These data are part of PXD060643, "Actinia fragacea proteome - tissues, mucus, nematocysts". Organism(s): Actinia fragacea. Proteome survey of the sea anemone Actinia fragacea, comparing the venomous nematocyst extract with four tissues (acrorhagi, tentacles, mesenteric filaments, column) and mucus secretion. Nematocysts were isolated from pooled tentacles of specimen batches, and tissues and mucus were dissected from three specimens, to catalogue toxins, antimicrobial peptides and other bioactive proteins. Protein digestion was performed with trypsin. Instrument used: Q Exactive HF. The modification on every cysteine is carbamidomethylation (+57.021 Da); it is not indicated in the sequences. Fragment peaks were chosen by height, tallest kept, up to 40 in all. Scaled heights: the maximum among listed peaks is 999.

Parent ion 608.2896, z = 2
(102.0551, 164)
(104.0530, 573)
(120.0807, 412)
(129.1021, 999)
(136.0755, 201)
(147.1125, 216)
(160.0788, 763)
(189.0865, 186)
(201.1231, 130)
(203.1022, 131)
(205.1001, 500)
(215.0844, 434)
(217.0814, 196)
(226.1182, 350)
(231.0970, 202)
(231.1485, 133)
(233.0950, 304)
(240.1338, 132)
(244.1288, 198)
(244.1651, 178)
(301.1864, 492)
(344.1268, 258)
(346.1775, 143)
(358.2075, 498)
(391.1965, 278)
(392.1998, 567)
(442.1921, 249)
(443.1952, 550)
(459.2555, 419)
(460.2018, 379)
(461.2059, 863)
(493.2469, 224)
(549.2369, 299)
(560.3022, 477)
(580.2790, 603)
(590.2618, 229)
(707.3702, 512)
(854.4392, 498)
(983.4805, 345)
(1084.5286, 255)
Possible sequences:
* MTEFFTTGPGK (confidence 0.99)
Mods: none; Formula: C55H82N12O17S; Matched intensity: 53%; Backbone bonds with an ion: 9 of 10; Protein match: Translationally-controlled tumor protein homolog (LOC116291963, A0A6P8HQX1); Protein positions: 118-128; Order not fixed by the main ion series: P9-G10
Interpreted peaks: E immonium = 102.0551, M immonium = 104.0530, F immonium = 120.0807, y1-18 = 129.1021, y1 = 147.1125, internal-TT = 203.1022, a2 = 205.1001, b2-18 = 215.0844, internal-TE = 231.0970, b2 = 233.0950, y3 = 301.1864, b3-18 = 344.1268, y4 = 358.2075, y5 = 459.2555, y6 = 560.3022, y7 = 707.3702, y8 = 854.4392, y9 = 983.4805, y10 = 1084.5286